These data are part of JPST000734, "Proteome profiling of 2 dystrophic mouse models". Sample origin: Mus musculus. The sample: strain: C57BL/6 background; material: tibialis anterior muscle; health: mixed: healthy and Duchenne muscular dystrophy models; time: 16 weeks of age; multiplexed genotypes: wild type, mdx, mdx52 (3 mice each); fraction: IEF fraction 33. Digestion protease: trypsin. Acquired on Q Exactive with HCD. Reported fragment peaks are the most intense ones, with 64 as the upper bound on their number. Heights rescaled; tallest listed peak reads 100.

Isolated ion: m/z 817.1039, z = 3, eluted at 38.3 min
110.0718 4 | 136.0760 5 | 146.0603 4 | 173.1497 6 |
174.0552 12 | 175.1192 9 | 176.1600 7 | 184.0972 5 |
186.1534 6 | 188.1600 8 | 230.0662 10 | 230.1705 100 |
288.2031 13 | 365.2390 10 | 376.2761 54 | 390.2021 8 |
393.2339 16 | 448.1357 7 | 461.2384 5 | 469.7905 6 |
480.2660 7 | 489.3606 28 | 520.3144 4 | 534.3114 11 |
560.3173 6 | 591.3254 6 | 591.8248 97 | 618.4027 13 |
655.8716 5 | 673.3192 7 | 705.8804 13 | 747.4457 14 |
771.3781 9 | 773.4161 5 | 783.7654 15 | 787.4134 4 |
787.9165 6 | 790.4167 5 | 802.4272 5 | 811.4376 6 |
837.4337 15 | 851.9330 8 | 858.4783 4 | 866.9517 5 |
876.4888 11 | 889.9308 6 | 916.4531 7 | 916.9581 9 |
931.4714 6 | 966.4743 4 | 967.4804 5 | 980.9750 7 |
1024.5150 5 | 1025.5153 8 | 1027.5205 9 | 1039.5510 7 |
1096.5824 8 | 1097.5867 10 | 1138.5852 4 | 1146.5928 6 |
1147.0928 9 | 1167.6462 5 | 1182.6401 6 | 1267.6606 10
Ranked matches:
#1 (+229.16)-YSTK(+229.16)EDK(+100.02)YEEEIK(+229.16), 90%
Modifications: a TMT 6/10/11-plex tag on the N-terminus, a TMT 6/10/11-plex tag on K4, succinylation on K7 and a TMT 6/10/11-plex tag on K13
Theoretical neutral mass: 2448.2880 Da
Bond coverage: 11 of 12
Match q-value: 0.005
Protein: Tropomyosin beta chain (Tpm2, P58774)
Location: 214-226
Species: Mus musculus
Order not shown by the fragments: T3-K4
Fragment matches:
110.0718 4 none | 136.0760 5 imm. Y | 146.0603 4 none | 173.1497 6 none |
174.0552 12 none | 175.1192 9 none | 176.1600 7 none | 184.0972 5 none |
186.1534 6 none | 188.1600 8 none | 230.0662 10 none | 230.1705 100 whole tag |
288.2031 13 none | 365.2390 10 a1 | 376.2761 54 y1 | 390.2021 8 none |
393.2339 16 b1 | 448.1357 7 none | 461.2384 5 none | 469.7905 6 b4^2 |
480.2660 7 b2 | 489.3606 28 y2 | 520.3144 4 none | 534.3114 11 b5^2 |
560.3173 6 none | 591.3254 6 none | 591.8248 97 b6^2 | 618.4027 13 y3 |
655.8716 5 none | 673.3192 7 none | 705.8804 13 b7^2 | 747.4457 14 y4 |
771.3781 9 none | 773.4161 5 none | 783.7654 15 none | 787.4134 4 b8^2 |
787.9165 6 b8^2 iso1 | 790.4167 5 none | 802.4272 5 none | 811.4376 6 none |
837.4337 15 none | 851.9330 8 b9^2 | 858.4783 4 y5-H2O | 866.9517 5 none |
876.4888 11 y5 | 889.9308 6 none | 916.4531 7 b10^2 | 916.9581 9 b10^2 iso1 |
931.4714 6 none | 966.4743 4 none | 967.4804 5 none | 980.9750 7 b11^2 |
1024.5150 5 none | 1025.5153 8 none | 1027.5205 9 none | 1039.5510 7 y6 |
1096.5824 8 none | 1097.5867 10 none | 1138.5852 4 none | 1146.5928 6 none |
1147.0928 9 none | 1167.6462 5 none | 1182.6401 6 b6 | 1267.6606 10 y7